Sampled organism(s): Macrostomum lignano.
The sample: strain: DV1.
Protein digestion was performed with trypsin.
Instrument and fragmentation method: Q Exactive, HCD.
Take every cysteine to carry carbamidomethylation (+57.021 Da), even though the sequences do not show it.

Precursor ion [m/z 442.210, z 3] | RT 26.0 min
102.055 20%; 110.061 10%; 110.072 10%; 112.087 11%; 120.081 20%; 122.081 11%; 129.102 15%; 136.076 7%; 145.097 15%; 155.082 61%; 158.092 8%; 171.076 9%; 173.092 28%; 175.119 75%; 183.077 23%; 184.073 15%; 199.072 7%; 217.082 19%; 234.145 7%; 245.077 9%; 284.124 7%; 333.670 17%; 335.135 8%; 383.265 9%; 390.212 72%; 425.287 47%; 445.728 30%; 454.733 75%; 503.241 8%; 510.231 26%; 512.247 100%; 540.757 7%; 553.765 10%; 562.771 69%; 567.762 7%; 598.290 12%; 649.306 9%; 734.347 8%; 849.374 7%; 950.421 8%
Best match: EATDELRGYDR - 99%
Theoretical neutral mass: 1323.6055 Da
Intensity explained: 70%
Bond coverage: 8 of 10
Fragment assignments:
102.055,a1
112.087,R-NH3 immonium
136.076,Y immonium
158.092,y1-NH3
173.092,a2
175.119,y1
183.077,b2-H2O
199.072,internal TD-H2O
217.082,internal TD
245.077,internal DE
284.124,b3-H2O
333.670,y5++
390.212,y6++
445.728,y7-H2O++
454.733,y7++
503.241,y8-H2O++
510.231,y4
512.247,y8++
553.765,y9-H2O++
562.771,y9++
598.290,y10++
649.306,y5-NH3